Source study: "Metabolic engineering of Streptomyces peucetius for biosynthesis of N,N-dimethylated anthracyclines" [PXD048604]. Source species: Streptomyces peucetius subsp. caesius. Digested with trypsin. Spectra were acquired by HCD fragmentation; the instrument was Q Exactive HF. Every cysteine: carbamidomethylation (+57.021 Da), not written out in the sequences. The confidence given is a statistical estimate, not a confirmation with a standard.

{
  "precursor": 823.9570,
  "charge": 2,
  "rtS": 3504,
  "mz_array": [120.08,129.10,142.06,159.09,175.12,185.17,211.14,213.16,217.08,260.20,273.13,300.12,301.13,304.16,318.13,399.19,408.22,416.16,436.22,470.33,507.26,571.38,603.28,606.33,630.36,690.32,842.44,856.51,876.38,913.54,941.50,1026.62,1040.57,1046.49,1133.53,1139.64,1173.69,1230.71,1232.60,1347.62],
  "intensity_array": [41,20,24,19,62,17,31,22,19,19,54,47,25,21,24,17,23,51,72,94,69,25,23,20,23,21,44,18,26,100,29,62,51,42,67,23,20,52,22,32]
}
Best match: TDTVGFIGGVETPLIK
Probability correct: 99%
Modifications: none | Elemental formula: C75H123N17O24 | Theoretical neutral mass: 1645.8927 Da | Intensity explained: 39% | Residues whose order the peaks leave open: T1-D2, G9-E11, P13-L14, I15-K16
Fragment assignments: 120.08: Imm-F, 129.10: y1-H2O, 217.08: b2, 260.20: y2, 300.12: b3-H2O, 318.13: b3, 399.19: b4-H2O, 470.33: y4, 571.38: y5, 603.28: b6-H2O, 856.51: y8, 913.54: y9, 1026.62: y10, 1173.69: y11, 1230.71: y12